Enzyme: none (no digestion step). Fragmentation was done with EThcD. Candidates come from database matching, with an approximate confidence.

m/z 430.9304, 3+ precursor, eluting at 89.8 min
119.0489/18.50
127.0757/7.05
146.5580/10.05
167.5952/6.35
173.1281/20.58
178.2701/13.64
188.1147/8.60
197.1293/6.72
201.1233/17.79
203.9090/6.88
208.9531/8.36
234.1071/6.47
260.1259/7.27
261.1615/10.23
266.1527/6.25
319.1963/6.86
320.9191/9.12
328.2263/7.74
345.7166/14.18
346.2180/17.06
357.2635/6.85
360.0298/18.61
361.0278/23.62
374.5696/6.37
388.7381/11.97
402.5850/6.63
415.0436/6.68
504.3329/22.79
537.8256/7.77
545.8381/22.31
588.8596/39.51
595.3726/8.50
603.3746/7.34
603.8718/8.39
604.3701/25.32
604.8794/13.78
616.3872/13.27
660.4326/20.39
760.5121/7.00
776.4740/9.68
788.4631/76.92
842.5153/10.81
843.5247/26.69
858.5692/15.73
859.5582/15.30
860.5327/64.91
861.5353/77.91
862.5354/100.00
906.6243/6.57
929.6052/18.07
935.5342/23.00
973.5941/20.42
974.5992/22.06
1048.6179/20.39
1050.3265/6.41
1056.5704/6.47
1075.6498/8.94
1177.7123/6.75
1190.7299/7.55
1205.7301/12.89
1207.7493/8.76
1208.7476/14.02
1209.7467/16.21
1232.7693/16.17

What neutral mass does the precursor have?
Taking the proton mass 1.00728 off the m/z and then multiplying by 3 gives 1289.769 Da.

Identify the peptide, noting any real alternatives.
TVTDVVRFIKL (99%)

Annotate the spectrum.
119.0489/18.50 ?
127.0757/7.05 ?
146.5580/10.05 ?
167.5952/6.35 ?
173.1281/20.58 a2
178.2701/13.64 ?
188.1147/8.60 ?
197.1293/6.72 ?
201.1233/17.79 b2
203.9090/6.88 ?
208.9531/8.36 ?
234.1071/6.47 ?
260.1259/7.27 ?
261.1615/10.23 ?
266.1527/6.25 ?
319.1963/6.86 c3
320.9191/9.12 ?
328.2263/7.74 ?
345.7166/14.18 ?
346.2180/17.06 ?
357.2635/6.85 z3
360.0298/18.61 ?
361.0278/23.62 ?
374.5696/6.37 ?
388.7381/11.97 ?
402.5850/6.63 ?
415.0436/6.68 ?
504.3329/22.79 z4
537.8256/7.77 z9++
545.8381/22.31 y9++
588.8596/39.51 c10++
595.3726/8.50 y10++
603.3746/7.34 ?
603.8718/8.39 ?
604.3701/25.32 ?
604.8794/13.78 ?
616.3872/13.27 ?
660.4326/20.39 z5
760.5121/7.00 z6+H
776.4740/9.68 ?
788.4631/76.92 c7
842.5153/10.81 ?
843.5247/26.69 ?
858.5692/15.73 z7
859.5582/15.30 ?
860.5327/64.91 ?
861.5353/77.91 ?
862.5354/100.00 ?
906.6243/6.57 ?
929.6052/18.07 ?
935.5342/23.00 c8
973.5941/20.42 z8
974.5992/22.06 z8+H
1048.6179/20.39 c9
1050.3265/6.41 ?
1056.5704/6.47 ?
1075.6498/8.94 z9+H
1177.7123/6.75 ?
1190.7299/7.55 ?
1205.7301/12.89 ?
1207.7493/8.76 ?
1208.7476/14.02 ?
1209.7467/16.21 ?
1232.7693/16.17 ?